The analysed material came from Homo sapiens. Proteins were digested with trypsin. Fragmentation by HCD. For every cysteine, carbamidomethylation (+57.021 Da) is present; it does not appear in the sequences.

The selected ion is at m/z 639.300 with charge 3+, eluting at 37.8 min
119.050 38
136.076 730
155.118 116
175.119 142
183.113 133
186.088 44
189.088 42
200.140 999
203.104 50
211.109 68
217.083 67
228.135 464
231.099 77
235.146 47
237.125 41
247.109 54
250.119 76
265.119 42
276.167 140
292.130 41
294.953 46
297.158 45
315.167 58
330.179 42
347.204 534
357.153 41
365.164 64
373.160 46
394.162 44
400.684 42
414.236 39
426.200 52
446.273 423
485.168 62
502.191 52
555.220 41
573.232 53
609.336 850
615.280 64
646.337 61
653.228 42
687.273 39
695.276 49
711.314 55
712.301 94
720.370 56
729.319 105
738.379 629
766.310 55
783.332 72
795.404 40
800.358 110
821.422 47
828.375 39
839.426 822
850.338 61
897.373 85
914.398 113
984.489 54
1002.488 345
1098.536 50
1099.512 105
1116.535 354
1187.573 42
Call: NLSEGNNANYTEYVATR [0.99]
Modifications: none
Intensity explained: 84%
Cleavages seen: 13 of 16
Protein: Cyclin-dependent kinase-like 5 (CDKL5, O76039)
Protein positions: 159-175
Protein's organism: Homo sapiens
Precursor neutral mass: 1914.878 Da
Peak annotations:
mz,ion
200.140,a2
609.336,y5
839.426,y7
136.076,Imm-Y
738.379,y6
347.204,y3
228.135,b2
446.273,y4
1116.535,y9
1002.488,y8
175.119,y1
276.167,y2
914.398,b9
800.358,b8
1099.512,y9-NH3
729.319,b7
897.373,b9-NH3
231.099,internal-TE
783.332,b8-NH3
211.109,b2-NH3
217.083,internal-SE
615.280,b6
315.167,b3
720.370,y6-H2O
984.489,y8-H2O
247.109,internal-YT-H2O
426.200,b4-H2O
203.104,internal-TE-CO
821.422,y7-H2O
297.158,b3-H2O
394.162,internal-YTE
186.088,internal-NA
189.088,internal-SE-CO
265.119,internal-YT
330.179,y3-NH3
1187.573,y10
357.153,internal-GNNA
237.125,internal-YT-CO